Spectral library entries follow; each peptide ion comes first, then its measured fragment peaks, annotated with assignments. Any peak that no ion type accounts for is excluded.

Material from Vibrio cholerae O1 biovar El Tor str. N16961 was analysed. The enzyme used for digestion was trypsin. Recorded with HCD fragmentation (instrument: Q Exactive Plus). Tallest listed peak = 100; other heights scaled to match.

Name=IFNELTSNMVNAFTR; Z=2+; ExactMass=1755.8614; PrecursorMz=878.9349
mz	Relative intensity [%]	annotation
120.080	43	imm. F
175.118	16	y(1)
187.143	5	int. LT-CO
197.128	9	int. LT-H2O
215.138	10	int. LT
216.097	8	int. NE-CO
226.082	8	int. NE-H2O
233.164	29	a(2)
244.092	25	int. NE
261.159	19	b(2)
262.117	13	int. FN
276.166	9	y(2)
339.165	6	int. NEL-H2O
357.175	20	int. NEL
375.202	16	b(3)
391.160	16	int. FNE
423.233	13	y(3)
476.248	8	a(4)
487.215	8	b(4)-NH3
494.271	11	y(4)
504.243	24	b(4)
608.313	26	y(5)
707.382	25	y(6)
838.421	18	y(7)
902.431	5	b(8)-NH3
952.464	24	y(8)
1022.477	5	y(9)-NH3
1039.495	55	y(9)
1140.543	100	y(10)
1253.628	38	y(11)
1382.669	12	y(12)
1496.712	12	y(13)
Estimated confidence: firm, 99%